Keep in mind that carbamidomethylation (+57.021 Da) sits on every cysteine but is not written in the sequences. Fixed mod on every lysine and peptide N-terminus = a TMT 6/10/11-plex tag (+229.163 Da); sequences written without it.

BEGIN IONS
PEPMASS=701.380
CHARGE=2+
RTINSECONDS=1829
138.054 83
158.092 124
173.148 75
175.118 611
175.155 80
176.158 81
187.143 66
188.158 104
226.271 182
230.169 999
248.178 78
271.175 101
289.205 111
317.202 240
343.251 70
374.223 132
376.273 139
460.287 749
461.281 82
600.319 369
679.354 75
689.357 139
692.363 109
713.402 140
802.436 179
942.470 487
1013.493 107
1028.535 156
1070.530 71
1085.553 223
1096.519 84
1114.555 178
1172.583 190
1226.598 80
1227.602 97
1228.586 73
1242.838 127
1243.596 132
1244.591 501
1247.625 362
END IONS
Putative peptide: SGPELGGDATIR, almost certain
Modifications: only the fixed ones | Formula: C56[13C]4H101N16[15N]O21 | Calculated monoisotopic mass: 1400.7462 Da | Explained intensity: 62% | Bonds covered: 7 of 11 | Species: Homo sapiens | Precursor neutral mass: 1400.745 Da | Order not fixed by the main ion series: P3-E4, G6-D8, A9-T10
Peaks accounted for: 230.169 intact tag, 460.287 y4, 175.118 y1, 942.470 b8, 600.319 b4, 317.202 b1, 1085.553 y11, 802.436 y8, 1114.555 b10, 1028.535 y10, 713.402 b5, 689.357 y7, 374.223 b2, 158.092 y1-NH3, 289.205 a1, 271.175 y2-NH3

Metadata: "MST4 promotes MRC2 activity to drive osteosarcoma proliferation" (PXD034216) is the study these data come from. The sample was sourced from Homo sapiens. The sample: strain: SaOS-2; material: osteosarcoma cells; tmt mix: MST4 overexpression and empty vector control, three replicates each. Protein cleavage by trypsin. These are HCD spectra acquired on Orbitrap Fusion.